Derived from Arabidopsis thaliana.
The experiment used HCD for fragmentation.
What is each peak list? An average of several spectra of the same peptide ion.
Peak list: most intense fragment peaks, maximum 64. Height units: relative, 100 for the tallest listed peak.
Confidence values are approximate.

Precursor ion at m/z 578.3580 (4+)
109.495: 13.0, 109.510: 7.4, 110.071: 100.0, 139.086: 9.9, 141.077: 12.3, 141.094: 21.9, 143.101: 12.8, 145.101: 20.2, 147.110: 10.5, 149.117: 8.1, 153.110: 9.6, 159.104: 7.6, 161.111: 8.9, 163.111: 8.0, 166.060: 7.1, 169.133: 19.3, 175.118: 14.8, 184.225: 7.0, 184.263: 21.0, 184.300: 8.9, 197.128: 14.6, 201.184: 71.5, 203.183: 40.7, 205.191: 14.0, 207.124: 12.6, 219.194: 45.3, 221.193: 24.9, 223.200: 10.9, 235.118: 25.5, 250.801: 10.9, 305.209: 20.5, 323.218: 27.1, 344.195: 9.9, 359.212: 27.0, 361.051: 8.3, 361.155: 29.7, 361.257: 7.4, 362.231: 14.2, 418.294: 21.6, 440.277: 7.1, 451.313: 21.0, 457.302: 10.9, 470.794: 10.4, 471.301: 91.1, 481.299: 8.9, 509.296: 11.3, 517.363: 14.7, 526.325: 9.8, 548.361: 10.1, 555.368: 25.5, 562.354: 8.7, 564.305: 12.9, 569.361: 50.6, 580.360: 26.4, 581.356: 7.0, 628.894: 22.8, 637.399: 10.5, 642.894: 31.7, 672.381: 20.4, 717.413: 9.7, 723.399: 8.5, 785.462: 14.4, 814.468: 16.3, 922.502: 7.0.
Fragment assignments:
451.31	y1
580.36	y2
717.41	y3
359.21	y3++
814.47	y4
362.23	b1
509.30	b2
471.30	b3++
569.36	b5++
642.89	b6++
562.35	y2-H2O
481.30	a2
344.20	int. PVF
110.07	H immonium
305.21	intact tag
581.36	y2 isotope
Candidate: [iTRAQ8plex]-GFK[iTRAQ8plex]PVFVIPHEK[iTRAQ8plex] (confidence 99%)
Molecular formula: C90[13C]21H176N25[15N]3O24
Calculated mass: 2309.4028 Da
Bonds covered: 9 of 11
Protein: Photosynthetic NDH subunit of subcomplex B 1, chloroplastic (PNSB1, Q9S9N6)
Location: 343-354
Species: Arabidopsis thaliana
Residues the ladder does not order: P4-V5, V7-I8